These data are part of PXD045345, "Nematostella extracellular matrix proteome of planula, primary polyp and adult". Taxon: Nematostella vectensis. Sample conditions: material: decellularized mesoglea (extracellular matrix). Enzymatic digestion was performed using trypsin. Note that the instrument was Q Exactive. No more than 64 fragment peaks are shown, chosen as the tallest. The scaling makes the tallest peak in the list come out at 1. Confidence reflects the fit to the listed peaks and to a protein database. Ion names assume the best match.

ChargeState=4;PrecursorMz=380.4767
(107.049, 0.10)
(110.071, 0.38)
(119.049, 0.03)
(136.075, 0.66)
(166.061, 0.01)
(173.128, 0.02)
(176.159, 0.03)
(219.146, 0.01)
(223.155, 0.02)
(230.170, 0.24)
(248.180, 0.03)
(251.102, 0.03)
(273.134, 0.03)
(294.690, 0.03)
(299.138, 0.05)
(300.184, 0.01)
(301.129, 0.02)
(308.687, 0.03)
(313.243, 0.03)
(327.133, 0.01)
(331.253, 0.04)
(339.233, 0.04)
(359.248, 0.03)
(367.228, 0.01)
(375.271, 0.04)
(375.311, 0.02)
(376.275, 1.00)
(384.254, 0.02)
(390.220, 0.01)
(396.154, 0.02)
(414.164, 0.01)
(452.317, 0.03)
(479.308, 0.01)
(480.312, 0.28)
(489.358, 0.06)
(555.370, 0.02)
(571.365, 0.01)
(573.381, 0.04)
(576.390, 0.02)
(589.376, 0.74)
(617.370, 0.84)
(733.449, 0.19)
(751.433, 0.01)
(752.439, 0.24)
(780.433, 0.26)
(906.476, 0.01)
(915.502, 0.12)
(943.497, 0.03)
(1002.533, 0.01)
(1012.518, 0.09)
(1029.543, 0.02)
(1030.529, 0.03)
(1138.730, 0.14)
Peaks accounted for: {"376.275": "y1", "489.358": "y2", "576.390": "y3", "367.228": "b1", "480.312": "b2", "617.370": "b3", "780.433": "b4", "943.497": "b5", "1030.529": "b6", "359.248": "y1-NH3", "300.184": "b3-H2O(2+)", "1012.518": "b6-H2O", "339.233": "a1", "452.317": "a2", "589.376": "a3", "752.439": "a4", "915.502": "a5", "1002.533": "a6", "251.102": "int YS", "273.134": "int HY-CO", "299.138": "int YY-CO", "301.129": "int HY", "327.133": "int YY", "396.154": "int YYS-H2O", "414.164": "int YYS", "110.071": "immonium H", "136.075": "immonium Y", "230.170": "intact tag"}
Best match: [TMT6plex]-HLHYYSIK[TMT6plex]
Assignment confidence: 99%
Mods: a TMT 6/10/11-plex tag on the N-terminus and a TMT 6/10/11-plex tag on K8
Elemental formula: C67[13C]8H113N15[15N]2O16
Theoretical neutral mass: 1517.8760 Da
Error: +1.1 ppm
Cleavages seen: 7 of 7
Protein match: Dimethylglycine dehydrogenase, mitochondrial (NEMVEDRAFT_v1g243380, A7S7H8)
Location: 110-117